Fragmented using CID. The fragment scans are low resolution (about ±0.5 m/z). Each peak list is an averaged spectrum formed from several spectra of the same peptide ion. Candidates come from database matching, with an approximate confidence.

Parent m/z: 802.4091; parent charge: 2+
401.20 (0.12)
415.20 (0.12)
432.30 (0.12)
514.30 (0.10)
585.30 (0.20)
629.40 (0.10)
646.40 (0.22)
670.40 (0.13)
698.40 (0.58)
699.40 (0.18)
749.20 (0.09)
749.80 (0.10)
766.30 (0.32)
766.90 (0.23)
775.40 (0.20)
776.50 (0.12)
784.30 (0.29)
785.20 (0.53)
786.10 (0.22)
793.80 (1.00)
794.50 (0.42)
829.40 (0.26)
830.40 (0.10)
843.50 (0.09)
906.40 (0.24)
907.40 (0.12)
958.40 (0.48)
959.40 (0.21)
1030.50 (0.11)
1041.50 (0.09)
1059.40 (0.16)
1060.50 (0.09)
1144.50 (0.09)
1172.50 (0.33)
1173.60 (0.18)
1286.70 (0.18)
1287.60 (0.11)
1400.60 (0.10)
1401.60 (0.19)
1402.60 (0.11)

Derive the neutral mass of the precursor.
The value is 1602.804 Da, the product of (m/z − 1.00728) and 2.

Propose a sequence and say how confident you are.
RDEIAIMETINNGK (0.99)

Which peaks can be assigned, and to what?
793.80 = precursor-H2O 2+; 698.40 = b6; 958.40 = b8; 1172.50 = b10; 829.40 = b7; 906.40 = y8; 646.40 = y6; 959.40 = b8 M+1; 775.40 = y7; 585.30 = b5; 1286.70 = b11; 699.40 = b6 M+1; 1173.60 = b10 M+1; 1059.40 = b9; 670.40 = a6; 432.30 = y4; 776.50 = y7 M+1; 907.40 = y8 M+1; 401.20 = b3; 415.20 = y4-NH3 or b7 2+; 1287.60 = b11 M+1; 1400.60 = b12; 830.40 = b7 M+1; 514.30 = b4; 629.40 = y6-NH3; 1041.50 = b9-H2O; 1060.50 = b9 M+1

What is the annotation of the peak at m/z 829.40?
m/z 829.40: b7, the first 7 residues (RDEIAIM), charge 1+.